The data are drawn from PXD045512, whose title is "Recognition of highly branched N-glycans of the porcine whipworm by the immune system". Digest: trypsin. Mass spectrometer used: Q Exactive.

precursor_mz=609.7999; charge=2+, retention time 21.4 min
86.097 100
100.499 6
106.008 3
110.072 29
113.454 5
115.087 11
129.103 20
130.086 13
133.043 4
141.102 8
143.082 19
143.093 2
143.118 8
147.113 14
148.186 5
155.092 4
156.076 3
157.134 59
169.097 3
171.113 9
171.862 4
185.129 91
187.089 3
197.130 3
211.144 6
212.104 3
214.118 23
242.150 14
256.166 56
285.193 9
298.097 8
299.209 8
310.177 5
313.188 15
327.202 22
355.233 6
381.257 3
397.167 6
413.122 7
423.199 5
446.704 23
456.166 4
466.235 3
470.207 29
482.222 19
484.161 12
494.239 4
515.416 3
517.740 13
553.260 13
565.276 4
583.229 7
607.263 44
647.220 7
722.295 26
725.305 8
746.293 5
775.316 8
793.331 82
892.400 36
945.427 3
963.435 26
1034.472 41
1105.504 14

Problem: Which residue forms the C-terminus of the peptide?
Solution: Lysine, written K.

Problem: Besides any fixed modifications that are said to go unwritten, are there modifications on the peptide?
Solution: Yes. Reportable: carbamidomethylation on C9.

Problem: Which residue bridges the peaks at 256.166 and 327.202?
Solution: Peak-to-peak difference 71.036; matches alanine (A), residue mass 71.037.

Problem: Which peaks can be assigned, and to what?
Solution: 147.11 y1 +K, 310.18 y2 +Y, 470.21 y3 +C(cam), 607.26 y4 +H, 722.30 y5 +D, 793.33 y6 +A, 397.17 y6(2+), 892.40 y7 +V, 446.70 y7(2+), 963.44 y8 +A, 482.22 y8(2+), 1034.47 y9 +A, 517.74 y9(2+), 1105.50 y10 +A, 553.26 y10(2+), 185.13 b2 +IA, 256.17 b3 +A, 327.20 b4 +A, 129.10 y1-H2O, 130.09 y1-NH3, 775.32 y6-H2O, 945.43 y8-H2O, 157.13 a2, 299.21 a4, 115.09 internal AA-CO, 143.08 internal AA, 143.12 internal AV-CO, 171.11 internal AV, 214.12 internal AAA, 242.15 internal AAV, 298.10 internal HC(cam), 313.19 internal AAAV, 413.12 internal DHC(cam), 423.20 internal VADH, 484.16 internal ADHC(cam), 86.10 imm L/I, 110.07 imm H, 133.04 imm C(cam)

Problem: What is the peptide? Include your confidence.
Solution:
  IAAAVADHC(cam)YK (confidence 0.99)

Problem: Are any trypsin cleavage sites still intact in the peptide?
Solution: It has none.

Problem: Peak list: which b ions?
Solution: b2, b3 and b4.